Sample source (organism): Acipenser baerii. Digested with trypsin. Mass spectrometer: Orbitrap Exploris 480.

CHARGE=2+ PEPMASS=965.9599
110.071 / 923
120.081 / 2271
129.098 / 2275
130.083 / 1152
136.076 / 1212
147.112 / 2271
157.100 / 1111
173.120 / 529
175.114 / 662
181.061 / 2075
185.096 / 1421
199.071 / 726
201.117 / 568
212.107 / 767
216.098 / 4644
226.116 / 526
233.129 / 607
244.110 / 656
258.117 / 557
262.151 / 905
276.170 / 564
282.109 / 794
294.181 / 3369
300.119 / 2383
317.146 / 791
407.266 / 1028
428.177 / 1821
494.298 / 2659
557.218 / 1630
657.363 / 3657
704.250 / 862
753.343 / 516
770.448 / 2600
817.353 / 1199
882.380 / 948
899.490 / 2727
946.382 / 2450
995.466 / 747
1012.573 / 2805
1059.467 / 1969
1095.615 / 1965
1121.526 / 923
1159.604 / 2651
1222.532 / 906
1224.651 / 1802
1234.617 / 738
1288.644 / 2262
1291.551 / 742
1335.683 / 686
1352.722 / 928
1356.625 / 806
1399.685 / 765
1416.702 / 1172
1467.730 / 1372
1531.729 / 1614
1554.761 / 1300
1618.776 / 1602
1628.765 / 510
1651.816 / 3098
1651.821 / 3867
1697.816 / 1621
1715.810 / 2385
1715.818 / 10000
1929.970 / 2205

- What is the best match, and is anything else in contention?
  1) SQPSDQEM[Oxidation]LEIYSLFK 99%

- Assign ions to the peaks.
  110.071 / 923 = ?
120.081 / 2271 = immonium F
129.098 / 2275 = ?
130.083 / 1152 = ?
136.076 / 1212 = immonium Y
147.112 / 2271 = y1
157.100 / 1111 = ?
173.120 / 529 = ?
175.114 / 662 = ?
181.061 / 2075 = ?
185.096 / 1421 = ?
199.071 / 726 = b2-NH3
201.117 / 568 = ?
212.107 / 767 = ?
216.098 / 4644 = b2
226.116 / 526 = ?
233.129 / 607 = ?
244.110 / 656 = ?
258.117 / 557 = ?
262.151 / 905 = ?
276.170 / 564 = y2-H2O
282.109 / 794 = internal PSD-H2O
294.181 / 3369 = y2
300.119 / 2383 = internal PSD
317.146 / 791 = ?
407.266 / 1028 = y3
428.177 / 1821 = internal QPSD
494.298 / 2659 = y4
557.218 / 1630 = internal PSDQE
657.363 / 3657 = y5
704.250 / 862 = ?
753.343 / 516 = ?
770.448 / 2600 = y6
817.353 / 1199 = ?
882.380 / 948 = ?
899.490 / 2727 = y7
946.382 / 2450 = ?
995.466 / 747 = ?
1012.573 / 2805 = y8
1059.467 / 1969 = ?
1095.615 / 1965 = y9-CH4SO
1121.526 / 923 = ?
1159.604 / 2651 = y9
1222.532 / 906 = ?
1224.651 / 1802 = y10-CH4SO
1234.617 / 738 = ?
1288.644 / 2262 = y10
1291.551 / 742 = ?
1335.683 / 686 = ?
1352.722 / 928 = ?
1356.625 / 806 = ?
1399.685 / 765 = y11-NH3
1416.702 / 1172 = y11
1467.730 / 1372 = y12-CH4SO
1531.729 / 1614 = y12
1554.761 / 1300 = y13-CH4SO
1618.776 / 1602 = y13
1628.765 / 510 = ?
1651.816 / 3098 = ?
1651.821 / 3867 = y14-CH4SO
1697.816 / 1621 = y14-H2O
1715.810 / 2385 = ?
1715.818 / 10000 = y14
1929.970 / 2205 = ?

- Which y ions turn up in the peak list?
  y1, y2, y3, y4, y5, y6, y7, y8, y9, y10, y11, y12, y13 and y14.